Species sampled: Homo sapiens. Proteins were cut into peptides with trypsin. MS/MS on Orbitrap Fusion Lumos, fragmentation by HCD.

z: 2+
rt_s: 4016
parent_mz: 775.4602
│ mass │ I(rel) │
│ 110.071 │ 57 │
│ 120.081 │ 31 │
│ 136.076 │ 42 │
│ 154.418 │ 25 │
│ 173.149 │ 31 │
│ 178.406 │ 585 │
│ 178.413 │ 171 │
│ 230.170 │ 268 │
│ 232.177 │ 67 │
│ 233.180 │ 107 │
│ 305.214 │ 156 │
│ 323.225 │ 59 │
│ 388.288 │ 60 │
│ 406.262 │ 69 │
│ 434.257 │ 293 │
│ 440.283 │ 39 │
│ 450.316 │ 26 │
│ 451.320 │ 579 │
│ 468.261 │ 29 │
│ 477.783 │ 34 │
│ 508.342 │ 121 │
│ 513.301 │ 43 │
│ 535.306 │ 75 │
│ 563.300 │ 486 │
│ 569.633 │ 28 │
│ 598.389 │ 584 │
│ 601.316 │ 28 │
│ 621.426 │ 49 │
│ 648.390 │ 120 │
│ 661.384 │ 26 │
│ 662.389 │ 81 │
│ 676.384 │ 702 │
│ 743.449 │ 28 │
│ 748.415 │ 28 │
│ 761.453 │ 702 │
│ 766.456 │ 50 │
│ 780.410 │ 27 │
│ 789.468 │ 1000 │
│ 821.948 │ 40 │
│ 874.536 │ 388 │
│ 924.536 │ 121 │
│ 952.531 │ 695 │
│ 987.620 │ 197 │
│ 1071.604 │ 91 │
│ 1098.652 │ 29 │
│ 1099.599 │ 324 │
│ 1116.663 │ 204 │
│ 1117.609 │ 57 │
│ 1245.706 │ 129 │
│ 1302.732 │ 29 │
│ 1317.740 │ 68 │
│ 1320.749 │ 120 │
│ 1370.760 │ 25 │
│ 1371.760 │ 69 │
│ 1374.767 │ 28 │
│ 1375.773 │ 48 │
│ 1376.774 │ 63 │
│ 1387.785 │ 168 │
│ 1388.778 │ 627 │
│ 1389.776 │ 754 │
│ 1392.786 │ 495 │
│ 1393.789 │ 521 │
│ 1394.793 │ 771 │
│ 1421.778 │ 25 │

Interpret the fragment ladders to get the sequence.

Neutral precursor mass: 1548.906 Da, from m/z 775.4602 at charge 2+.

y series, reading in from the C-terminus, initial value water plus a proton (19.018):
y1 451.320: +432.302 = K(+304.21)
y2 598.389: +147.069 = F
y3 761.453: +163.064 = Y
y4 874.536: +113.083 = L/I
y5 987.620: +113.084 = L/I
y6 1116.663: +129.043 = E
From the last y ion to the whole peptide (MH+): 433.25 = E with the terminal +304.21

b series read N-terminus first; origin at a proton (1.007):
b1 434.257: +433.250 = E with the terminal +304.21
b2 563.300: +129.043 = E
b3 676.384: +113.084 = L/I
b4 789.468: +113.084 = L/I
b5 952.531: +163.063 = Y
b6 1099.599: +147.068 = F
Gap between the last b ion and the whole peptide (MH+, less water): 432.30 = K(+304.21)

The peptide matched here is [TMTpro]-EELLYFK[TMTpro]; its mass is calculated as 1548.905 Da. Note that the steps do not separate L from I.

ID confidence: 0.99
Peak identities:
b4+: 789.468
b3+: 676.384
y3+: 761.453
b5+: 952.531
y2+: 598.389
y1+: 451.320
b2+: 563.300
y4+: 874.536
b6+: 1099.599
b1+: 434.257
y6+: 1116.663
y5+: 987.620
whole tag: 305.214
a5+: 924.536
a3+: 648.390
a6+: 1071.604
a2+: 535.306
a1+: 406.262
precursor-H2O++: 766.456
imm. Y: 136.076
imm. F: 120.081
y6-H2O+: 1098.652